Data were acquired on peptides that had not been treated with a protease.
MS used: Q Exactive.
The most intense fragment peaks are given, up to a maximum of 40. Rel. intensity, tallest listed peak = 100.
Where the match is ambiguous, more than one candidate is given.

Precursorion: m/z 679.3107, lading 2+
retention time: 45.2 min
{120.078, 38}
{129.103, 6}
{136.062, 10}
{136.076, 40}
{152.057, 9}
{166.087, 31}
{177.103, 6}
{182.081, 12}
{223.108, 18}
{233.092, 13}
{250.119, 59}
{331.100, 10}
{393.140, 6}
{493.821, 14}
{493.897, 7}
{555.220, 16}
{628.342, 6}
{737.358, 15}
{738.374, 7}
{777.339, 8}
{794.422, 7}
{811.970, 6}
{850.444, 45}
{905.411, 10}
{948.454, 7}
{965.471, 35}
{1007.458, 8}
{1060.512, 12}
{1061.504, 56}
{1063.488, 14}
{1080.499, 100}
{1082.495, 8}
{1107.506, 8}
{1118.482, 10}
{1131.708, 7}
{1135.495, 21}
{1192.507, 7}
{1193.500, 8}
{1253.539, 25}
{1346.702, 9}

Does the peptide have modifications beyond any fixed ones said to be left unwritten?
No reportable modification.

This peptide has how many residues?
11 residues in total.

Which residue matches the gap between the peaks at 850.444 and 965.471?
The gap equals 115.027 and corresponds to aspartate (D), which has a residue mass of 115.027.

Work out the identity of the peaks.
- 166.087: y1
- 223.108: y2
- 737.358: y6
- 850.444: y7
- 965.471: y8
- 1080.499: y9
- 393.140: b3
- 905.411: b7
- 1135.495: b9
- 1192.507: b10
- 948.454: y8-NH3
- 1118.482: b9-NH3
- 250.119: a2
- 1107.506: a9
- 120.078: Imm-F
- 136.076: Imm-Y
- 1193.500: b10 iso1

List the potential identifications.
NYDDLRQTEGF - 99%

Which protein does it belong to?
Dipeptidyl peptidase 3 (DPP3, Q9NY33), residues 394 to 404.